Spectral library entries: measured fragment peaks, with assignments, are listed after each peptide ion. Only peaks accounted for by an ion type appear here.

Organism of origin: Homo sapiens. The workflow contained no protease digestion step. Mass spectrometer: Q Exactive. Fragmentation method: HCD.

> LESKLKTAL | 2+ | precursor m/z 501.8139
74.061	4	immonium T
84.045	4	immonium E-H2O
84.081	17	immonium K-NH3
86.097	100	immonium L/I
102.055	9	immonium E
132.102	14	y1
203.139	8	y2
215.139	35	a2
243.134	27	b2
380.750	16	y7^2
400.753	5	b7^2
432.286	6	y4
436.263	16	b8^2
457.317	5	internal SKLK
492.807	8	p-H2O^2
545.367	9	y5
553.330	2	b5-H2O
571.348	3	b5
699.438	3	b6
742.493	1	y7-H2O
760.493	28	y7
800.494	6	b7
871.530	5	b8
889.533	9	y8
Posterior probability: 99%

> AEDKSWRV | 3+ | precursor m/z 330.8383
72.082	30	immonium V
84.045	11	immonium E-H2O
84.081	31	immonium K-NH3
88.040	4	immonium D
102.055	37	immonium E
112.087	2	immonium R-NH3
118.086	2	y1
173.092	50	a2
201.087	14	b2
244.129	12	internal DK
257.160	3	y2-NH3
274.187	10	y2
338.200	25	y5^2
386.708	10	y6-H2O^2
387.204	10	y6-NH3^2
395.714	41	y6^2
430.218	2	internal SWR
451.230	93	y7-H2O^2
460.231	11	y7^2
460.265	22	y3
529.287	7	y4-H2O
547.299	100	y4
675.392	8	y5
Posterior probability: 99%

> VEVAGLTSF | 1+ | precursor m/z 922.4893
72.081	70	immonium V
74.061	40	immonium T
86.097	100	immonium L/I
102.056	14	immonium E
120.081	81	immonium F
166.086	10	y1
201.125	15	a2
228.135	16	internal VAG
229.119	46	b2
242.151	23	internal AGL
253.118	17	y2
272.161	20	internal GLT
300.156	16	internal EVA
328.187	42	b3
341.218	24	internal VAGL
343.198	26	internal AGLT
354.166	20	y3
357.177	27	internal EVAG
399.224	22	b4
428.253	14	a5
456.244	26	b5
506.262	19	y5-H2O
541.335	35	a6
569.330	40	b6
577.304	11	y6-H2O
595.312	17	y6
652.370	19	b7-H2O
670.379	19	b7
694.384	11	y7
739.400	14	b8-H2O
904.479	19	p-H2O
Posterior probability: 99%

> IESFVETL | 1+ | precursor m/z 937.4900
72.082	34	immonium V
84.045	8	immonium E-H2O
86.097	86	immonium L/I
120.081	35	immonium F
132.102	20	y1
215.139	21	a2
233.149	23	y2
243.134	51	b2
316.165	8	internal SFV-H2O
330.165	47	b3
334.176	42	internal SFV
344.181	21	y3-H2O
346.140	18	internal ESF-H2O
362.193	11	y3
364.150	30	internal ESF
376.186	20	internal FVE
443.251	21	y4-H2O
449.241	25	a4
459.224	55	b4-H2O
461.261	8	y4
463.219	100	internal ESFV
477.235	42	b4
548.308	34	a5
558.293	22	b5-H2O
576.303	51	b5
677.349	23	y6-H2O
687.333	13	b6-H2O
705.345	19	b6
788.376	15	b7-H2O
806.387	10	b7
919.482	15	p-H2O
Posterior probability: 99%